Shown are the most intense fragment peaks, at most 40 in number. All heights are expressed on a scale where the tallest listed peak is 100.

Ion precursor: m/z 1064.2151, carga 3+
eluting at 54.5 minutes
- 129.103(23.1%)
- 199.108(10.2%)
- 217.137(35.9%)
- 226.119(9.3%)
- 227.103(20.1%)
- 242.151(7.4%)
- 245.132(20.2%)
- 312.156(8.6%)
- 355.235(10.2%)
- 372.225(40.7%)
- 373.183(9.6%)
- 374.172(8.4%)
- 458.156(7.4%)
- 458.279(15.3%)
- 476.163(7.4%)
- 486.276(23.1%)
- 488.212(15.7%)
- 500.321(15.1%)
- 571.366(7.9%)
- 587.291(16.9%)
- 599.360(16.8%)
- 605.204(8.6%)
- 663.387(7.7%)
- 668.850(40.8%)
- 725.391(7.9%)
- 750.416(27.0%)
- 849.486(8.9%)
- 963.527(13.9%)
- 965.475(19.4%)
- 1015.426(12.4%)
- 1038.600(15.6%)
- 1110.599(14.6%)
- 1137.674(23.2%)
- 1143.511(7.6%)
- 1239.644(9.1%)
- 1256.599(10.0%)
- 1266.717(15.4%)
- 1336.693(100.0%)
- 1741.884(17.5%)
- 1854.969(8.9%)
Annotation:
| m/z | ion |
|---|---|
| 372.225 | y3 |
| 500.321 | y4 |
| 663.387 | y5 |
| 750.416 | y6 |
| 849.486 | y7 |
| 963.527 | y8 |
| 1110.599 | y9 |
| 1239.644 | y10 |
| 1336.693 | y11 |
| 668.850 | y11 2+ |
| 725.391 | y12 2+ |
| 245.132 | b2 |
| 486.276 | b5 |
| 599.360 | b6 |
| 1038.600 | b10 |
| 1137.674 | b11 |
| 1266.717 | b12 |
| 1741.884 | b17 |
| 1854.969 | b18 |
| 129.103 | y1-H2O |
| 242.151 | y4-NH3 2+ |
| 217.137 | a2 |
| 458.279 | a5 |
| 571.366 | a6 |
| 199.108 | int PE-CO |
| 226.119 | int PQ |
| 227.103 | int PE |
| 312.156 | int PDV |
| 355.235 | int LAGL |
| 374.172 | int PEF |
| 488.212 | int PEFN |
Suggested sequence: MLAGLLKPDVVEGSDTDIPEFNVSYKPQK (0.99)
PTMs: none
Calculated monoisotopic mass: 3189.6268 Da
Error: -1.0 ppm
Intensity explained: 86%
Bond coverage: 16 of 28
Neutral mass: 3189.623 Da

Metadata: Digestion protease: trypsin. Frag. method: HCD.